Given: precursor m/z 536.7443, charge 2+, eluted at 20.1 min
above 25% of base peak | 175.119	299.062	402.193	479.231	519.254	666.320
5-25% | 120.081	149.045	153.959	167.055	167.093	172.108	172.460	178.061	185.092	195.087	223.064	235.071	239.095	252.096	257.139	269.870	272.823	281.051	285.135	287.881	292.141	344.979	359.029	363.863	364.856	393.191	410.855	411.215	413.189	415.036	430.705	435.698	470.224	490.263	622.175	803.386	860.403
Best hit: DPGHFTQDR
Est. probability: 0.99
PTMs: none
Molecular formula: C45H65N15O16
Precursor error: +0.6 ppm
Bond coverage: 6 of 8
Organism: Salpingoeca rosetta
Interpreted peaks:
120.08 → immonium F
167.09 → int(GH-CO)
175.12 → y1
185.09 → a2
195.09 → int(GH)
252.10 → b3-H2O
257.14 → int(HF-CO)
285.14 → int(HF)
292.14 → int(PGH)
393.19 → y6-H2O^2+
402.19 → y6^2+
430.71 → y7^2+
470.22 → y8-H2O^2+
479.23 → y8^2+
519.25 → y4
666.32 → y5
803.39 → y6
860.40 → y7

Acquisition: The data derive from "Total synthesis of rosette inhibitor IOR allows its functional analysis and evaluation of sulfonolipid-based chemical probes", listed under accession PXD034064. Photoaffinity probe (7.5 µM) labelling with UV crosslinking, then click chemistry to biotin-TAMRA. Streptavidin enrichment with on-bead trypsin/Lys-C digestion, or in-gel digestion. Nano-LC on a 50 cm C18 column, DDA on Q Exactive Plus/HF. The peptides come from proteins digested with trypsin.